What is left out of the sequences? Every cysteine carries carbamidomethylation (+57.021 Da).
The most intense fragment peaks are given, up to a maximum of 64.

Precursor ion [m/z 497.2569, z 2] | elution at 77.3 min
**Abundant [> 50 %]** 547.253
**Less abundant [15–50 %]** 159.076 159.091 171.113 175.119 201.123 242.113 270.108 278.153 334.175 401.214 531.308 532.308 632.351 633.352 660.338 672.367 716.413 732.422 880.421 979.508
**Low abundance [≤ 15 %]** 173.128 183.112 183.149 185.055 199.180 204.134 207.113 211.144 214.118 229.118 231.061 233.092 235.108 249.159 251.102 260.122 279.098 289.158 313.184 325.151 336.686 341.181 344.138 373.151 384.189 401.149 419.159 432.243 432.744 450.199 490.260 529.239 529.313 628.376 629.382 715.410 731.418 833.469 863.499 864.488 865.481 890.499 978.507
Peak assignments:
mz,ion
171.113,b2
270.108,int. PGD
278.153,y2
334.175,b3
401.149,int. PGDM
450.199,y4
529.239,y5-H2O
547.253,y5
660.338,y6
880.421,y8
What it could be: {"LGYLPGDMK": "confident, 99%"}
Mods: none | Formula: C45H72N10O13S | Monoisotopic mass: 992.5001 Da | Explained intensity: 27% | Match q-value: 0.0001 | Species: Ruegeria pomeroyi

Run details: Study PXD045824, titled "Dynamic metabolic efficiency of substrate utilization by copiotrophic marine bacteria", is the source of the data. The study's record names Alteromonas macleodii and Ruegeria pomeroyi DSS-3. Conditions of this sample: strain: DSS-3; material: cells; medium: acetate. The proteins were cleaved with trypsin. The experiment used Orbitrap Fusion as its mass spectrometer.